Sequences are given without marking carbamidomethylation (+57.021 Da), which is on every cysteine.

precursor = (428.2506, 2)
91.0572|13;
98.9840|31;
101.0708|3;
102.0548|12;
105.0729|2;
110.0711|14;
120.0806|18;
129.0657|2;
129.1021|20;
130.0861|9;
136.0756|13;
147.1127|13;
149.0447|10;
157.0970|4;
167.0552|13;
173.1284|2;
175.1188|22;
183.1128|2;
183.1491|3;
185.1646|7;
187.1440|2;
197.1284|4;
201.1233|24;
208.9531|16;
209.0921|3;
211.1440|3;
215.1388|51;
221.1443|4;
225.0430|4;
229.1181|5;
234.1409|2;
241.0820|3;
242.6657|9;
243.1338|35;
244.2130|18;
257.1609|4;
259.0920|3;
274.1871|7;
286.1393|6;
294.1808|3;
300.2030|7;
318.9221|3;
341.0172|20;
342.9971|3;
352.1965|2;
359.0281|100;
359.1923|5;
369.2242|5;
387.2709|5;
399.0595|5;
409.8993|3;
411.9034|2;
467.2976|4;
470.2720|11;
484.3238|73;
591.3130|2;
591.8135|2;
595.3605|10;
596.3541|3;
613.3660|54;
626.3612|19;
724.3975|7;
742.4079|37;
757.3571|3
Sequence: LEEPIVR - high
Mass error: +0.6 ppm; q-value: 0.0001; Observed mass: 854.487 Da
Annotation: 175.1188 is y1, 274.1871 is y2, 387.2709 is y3, 484.3238 is y4, 242.6657 is y4 2+, 613.3660 is y5, 742.4079 is y6, 243.1338 is b2, 257.1609 is y2-NH3, 467.2976 is y4-NH3, 595.3605 is y5-H2O, 724.3975 is y6-H2O, 215.1388 is a2, 102.0548 is immonium E

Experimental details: Sample: Entamoeba histolytica HM-1:IMSS. Sample conditions: strain: HM-1:IMSS; material: trophozoites; genotype: empty vector (pEhEx-HA mock); treatment: DSP crosslinking; medium: BIS medium; extract: anti-HA co-immunoprecipitation eluate. Proteins were subjected to digestion with trypsin. Note that the instrument was Orbitrap Fusion Lumos.